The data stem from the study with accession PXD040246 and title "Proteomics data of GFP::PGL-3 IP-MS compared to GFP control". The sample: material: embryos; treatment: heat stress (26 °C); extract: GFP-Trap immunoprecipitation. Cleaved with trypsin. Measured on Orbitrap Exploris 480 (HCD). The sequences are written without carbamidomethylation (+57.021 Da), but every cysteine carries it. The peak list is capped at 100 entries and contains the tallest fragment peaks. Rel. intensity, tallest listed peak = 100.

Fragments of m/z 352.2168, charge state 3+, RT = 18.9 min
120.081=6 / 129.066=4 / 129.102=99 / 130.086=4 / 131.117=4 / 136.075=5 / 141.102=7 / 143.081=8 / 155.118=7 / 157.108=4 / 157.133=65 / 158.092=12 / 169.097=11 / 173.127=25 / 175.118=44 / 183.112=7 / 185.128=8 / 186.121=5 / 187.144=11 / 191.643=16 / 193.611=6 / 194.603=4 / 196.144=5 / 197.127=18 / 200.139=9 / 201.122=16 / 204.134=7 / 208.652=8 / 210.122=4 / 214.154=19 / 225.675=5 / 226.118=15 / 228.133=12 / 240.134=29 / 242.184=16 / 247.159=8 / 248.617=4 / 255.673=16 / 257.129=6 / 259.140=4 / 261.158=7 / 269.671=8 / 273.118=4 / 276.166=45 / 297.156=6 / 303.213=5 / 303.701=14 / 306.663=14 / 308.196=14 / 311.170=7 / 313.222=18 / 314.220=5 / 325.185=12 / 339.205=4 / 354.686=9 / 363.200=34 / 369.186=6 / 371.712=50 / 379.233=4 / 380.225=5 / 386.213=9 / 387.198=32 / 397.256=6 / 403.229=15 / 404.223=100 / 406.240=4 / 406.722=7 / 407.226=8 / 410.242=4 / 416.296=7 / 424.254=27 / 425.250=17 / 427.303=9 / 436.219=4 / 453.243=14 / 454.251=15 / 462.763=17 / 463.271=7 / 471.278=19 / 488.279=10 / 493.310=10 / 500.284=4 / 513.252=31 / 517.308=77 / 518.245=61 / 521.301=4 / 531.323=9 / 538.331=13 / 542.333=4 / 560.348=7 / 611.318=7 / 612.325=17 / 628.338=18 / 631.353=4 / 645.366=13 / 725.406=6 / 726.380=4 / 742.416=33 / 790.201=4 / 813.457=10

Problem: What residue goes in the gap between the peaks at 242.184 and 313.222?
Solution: It works out to 71.038, which fits alanine (A) (residue mass 71.037).

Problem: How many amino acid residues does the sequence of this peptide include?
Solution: It contains 9 residues.

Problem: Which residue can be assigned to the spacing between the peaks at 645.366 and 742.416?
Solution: Delta = 97.050; match: proline (P) (residue mass 97.053).

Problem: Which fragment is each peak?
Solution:
m/z 175.12: y1 +R
m/z 276.17: y2 +T
m/z 404.22: y3 +Q
m/z 517.31: y4 +L
m/z 645.37: y5 +Q
m/z 742.42: y6 +P
m/z 371.71: y6²⁺
m/z 813.46: y7 +A
m/z 407.23: y7²⁺
m/z 471.28: y8²⁺ +K
m/z 242.18: b2 +IK
m/z 313.22: b3 +A
m/z 538.33: b5 +PQ
m/z 269.67: b5²⁺
m/z 157.11: y1-H2O
m/z 158.09: y1-NH3
m/z 259.14: y2-NH3
m/z 386.21: y3-H2O
m/z 387.20: y3-NH3
m/z 193.61: y3-H2O²⁺
m/z 500.28: y4-NH3
m/z 628.34: y5-NH3
m/z 363.20: y6-NH3²⁺
m/z 462.76: y8-NH3²⁺
m/z 197.13: b4-NH3²⁺
m/z 521.30: b5-NH3
m/z 261.16: b5-NH3²⁺
m/z 141.10: internal-AP-CO
m/z 169.10: internal-AP
m/z 200.14: internal-KA
m/z 226.12: internal-PQ
m/z 297.16: internal-APQ
m/z 425.25: internal-KAPQ

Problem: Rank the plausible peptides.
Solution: IKAPQLQTR
Estimated confidence: 99%
Runners-up: none

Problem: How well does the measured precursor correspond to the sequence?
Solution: The expected m/z is 352.2171, making the error -0.9 ppm.

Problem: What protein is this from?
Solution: Eukaryotic translation initiation factor 3 subunit H (eif-3.H, O01974), residues 300 to 308.

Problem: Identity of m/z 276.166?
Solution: Ion: y2. m/z: 276.166. Corresponds to the last 2 residues (TR), charge 1+.